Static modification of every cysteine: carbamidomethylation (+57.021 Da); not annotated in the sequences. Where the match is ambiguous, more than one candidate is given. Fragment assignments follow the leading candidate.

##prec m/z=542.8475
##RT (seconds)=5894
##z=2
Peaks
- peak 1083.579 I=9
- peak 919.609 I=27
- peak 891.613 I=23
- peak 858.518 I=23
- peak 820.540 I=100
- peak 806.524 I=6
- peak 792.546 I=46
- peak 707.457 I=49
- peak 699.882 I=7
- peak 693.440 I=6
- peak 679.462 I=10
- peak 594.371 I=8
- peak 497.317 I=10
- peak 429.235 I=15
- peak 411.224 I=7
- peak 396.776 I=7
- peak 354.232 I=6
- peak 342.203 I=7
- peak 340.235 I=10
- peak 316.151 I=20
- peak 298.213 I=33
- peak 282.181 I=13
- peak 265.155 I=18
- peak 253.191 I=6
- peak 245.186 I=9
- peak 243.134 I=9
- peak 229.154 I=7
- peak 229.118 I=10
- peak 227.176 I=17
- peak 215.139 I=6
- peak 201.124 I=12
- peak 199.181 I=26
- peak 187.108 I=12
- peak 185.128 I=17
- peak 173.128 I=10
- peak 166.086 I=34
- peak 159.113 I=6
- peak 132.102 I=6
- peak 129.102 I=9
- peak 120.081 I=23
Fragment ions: y1 +F (166.086); y2 +V (265.155); y7 (858.518); b2 +LI (227.176); b4 +NR (497.317); b5 +P (594.371); b6 +I (707.457); b6++ (354.232); b7 +I (820.540); b8 +V (919.609); a2 (199.181); a6 (679.462); a7 (792.546); a8 (891.613); immonium F (120.081)
ID: LINRPIIVF (prob. 99%)
Formula: C53H89N13O11
Monoisotopic mass: 1083.6805 Da
Error: -0.0 ppm
Share of listed intensity explained: 62%
Bonds covered: 6 of 8
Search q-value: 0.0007
Protein's organism: Homo sapiens

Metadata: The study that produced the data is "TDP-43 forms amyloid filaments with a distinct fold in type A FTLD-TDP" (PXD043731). The biological source of the sample is Homo sapiens. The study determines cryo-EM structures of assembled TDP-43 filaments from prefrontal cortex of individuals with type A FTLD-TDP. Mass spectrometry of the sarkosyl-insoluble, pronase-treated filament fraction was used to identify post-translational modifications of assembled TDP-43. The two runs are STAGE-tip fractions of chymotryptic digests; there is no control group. Digestion of the proteins employed chymotrypsin. The instrument was Orbitrap Eclipse, and the fragmentation method was HCD.